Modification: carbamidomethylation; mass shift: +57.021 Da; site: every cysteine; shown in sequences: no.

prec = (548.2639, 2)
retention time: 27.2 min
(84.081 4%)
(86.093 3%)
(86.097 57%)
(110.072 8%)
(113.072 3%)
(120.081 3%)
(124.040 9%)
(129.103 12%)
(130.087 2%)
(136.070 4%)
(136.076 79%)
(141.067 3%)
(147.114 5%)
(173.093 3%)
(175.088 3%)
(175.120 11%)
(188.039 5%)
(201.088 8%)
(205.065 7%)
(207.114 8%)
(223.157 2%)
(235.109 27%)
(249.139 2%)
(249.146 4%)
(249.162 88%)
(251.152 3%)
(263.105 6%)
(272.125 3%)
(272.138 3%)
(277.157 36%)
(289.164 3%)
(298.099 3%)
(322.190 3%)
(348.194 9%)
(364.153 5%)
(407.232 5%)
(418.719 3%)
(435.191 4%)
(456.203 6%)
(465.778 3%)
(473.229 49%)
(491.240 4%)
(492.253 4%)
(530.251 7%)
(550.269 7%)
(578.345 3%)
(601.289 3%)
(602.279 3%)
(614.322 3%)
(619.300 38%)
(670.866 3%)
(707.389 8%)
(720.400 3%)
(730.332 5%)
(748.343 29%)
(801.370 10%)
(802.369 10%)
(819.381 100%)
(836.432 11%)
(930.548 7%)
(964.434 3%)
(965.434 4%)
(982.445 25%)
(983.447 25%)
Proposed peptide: LYAEAGW(+15.99)NR - about even; alternatively IYAEAGW(+15.99)NR - about even
Precursor neutral mass: 1094.513 Da
Fragment assignments (first sequence): y7 819.381; a2 249.162; imm Y 136.076; imm L/I 86.097; y3-18 473.229; y5 619.300; b2 277.157; y6 748.343; int(YA) 235.109; y8 isotope 983.447; y8 982.445; y1 175.120; y7-18 801.370; b3 348.194; int(AE) 201.088; int(YA-28) 207.114; y4-18 530.251; y6-18 730.332; int(YAE) 364.153; y3 491.240; int(YAEA) 435.191; y2-17 272.138; int(AE-28) 173.093; int(AEA) 272.125; y8-18 964.434; y2 289.164

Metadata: Species of origin: Prevotella intermedia ATCC 25611 = DSM 20706. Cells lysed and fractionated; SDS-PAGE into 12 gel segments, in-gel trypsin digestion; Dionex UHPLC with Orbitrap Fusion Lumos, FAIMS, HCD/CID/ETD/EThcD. Conditions of this sample: strain: ATCC 25611. Digestion was done with trypsin. Instrument = Orbitrap Fusion Lumos.